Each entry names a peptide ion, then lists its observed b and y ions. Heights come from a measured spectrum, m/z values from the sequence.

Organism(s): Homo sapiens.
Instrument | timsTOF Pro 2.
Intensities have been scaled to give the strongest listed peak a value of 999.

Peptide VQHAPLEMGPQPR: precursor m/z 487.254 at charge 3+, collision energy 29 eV
365.193 429 b(3)
400.230 423 y(3)
436.230 447 b(4)
497.283 515 y(4)
533.283 625 b(5)
554.305 999 y(5)
646.367 355 b(6)
685.345 760 y(6)
775.410 521 b(7)
814.388 748 y(7)
927.472 264 y(8)
1024.524 337 y(9)

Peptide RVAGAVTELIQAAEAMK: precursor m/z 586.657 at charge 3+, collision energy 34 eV
349.190 478 y(3)
384.235 384 b(4)
449.261 999 b(9)++
455.272 435 b(5)
478.233 999 y(4)
549.270 222 y(5)
554.341 623 b(6)
620.307 734 y(6)
655.389 102 b(7)
716.379 598 y(14)++
748.366 666 y(7)
784.431 683 b(8)
801.432 316 y(16)++
861.450 470 y(8)
897.515 768 b(9)
974.534 393 y(9)
1010.599 478 b(10)
1103.577 213 y(10)

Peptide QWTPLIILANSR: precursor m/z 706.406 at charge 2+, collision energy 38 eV
315.145 149 b(2)
376.194 218 y(3)
416.193 214 b(3)
447.231 480 y(4)
560.315 449 y(5)
626.330 118 b(5)
673.399 999 y(6)
739.414 245 b(6)
786.483 207 y(7)
852.498 256 b(7)
899.567 242 y(8)
996.620 913 y(9)
1097.668 204 y(10)
1283.747 128 y(11)